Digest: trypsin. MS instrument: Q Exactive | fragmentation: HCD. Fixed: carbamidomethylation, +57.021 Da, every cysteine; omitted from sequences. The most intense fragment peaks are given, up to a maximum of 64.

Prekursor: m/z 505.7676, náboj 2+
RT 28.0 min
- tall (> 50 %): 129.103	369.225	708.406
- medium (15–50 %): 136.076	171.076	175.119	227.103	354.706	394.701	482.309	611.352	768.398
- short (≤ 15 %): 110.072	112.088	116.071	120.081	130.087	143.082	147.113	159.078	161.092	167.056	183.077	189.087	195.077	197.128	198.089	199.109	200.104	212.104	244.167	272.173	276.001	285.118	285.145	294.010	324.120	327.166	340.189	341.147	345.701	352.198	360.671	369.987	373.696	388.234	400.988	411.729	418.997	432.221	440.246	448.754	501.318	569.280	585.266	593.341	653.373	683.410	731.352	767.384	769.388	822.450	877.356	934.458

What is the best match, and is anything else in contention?
STNPELPPR - 99%

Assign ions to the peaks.
y6 = 708.406 | y3 = 369.225 | y4 = 482.309 | y6++ = 354.706 | b2-H2O = 171.076 | y1 = 175.119 | internal PE = 227.103 | y5 = 611.352 | y7 = 822.450 | b2 = 189.087 | y3-NH3 = 352.198 | a2 = 161.092 | y5-H2O = 593.341 | internal PE-CO = 199.109 | y2 = 272.173 | y6-H2O++ = 345.701 | internal NP = 212.104 | internal NPE = 341.147 | b3-H2O = 285.118 | internal PEL = 340.189 | y7++ = 411.729 | imm(R-NH3) = 112.088

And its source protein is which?
Probable fibrosin-1 (FBRS, Q9HAH7), residues 49 to 57.

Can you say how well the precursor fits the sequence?
The mass error is +1.4 ppm, as the calculated m/z is 505.7669.

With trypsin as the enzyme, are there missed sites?
No, none.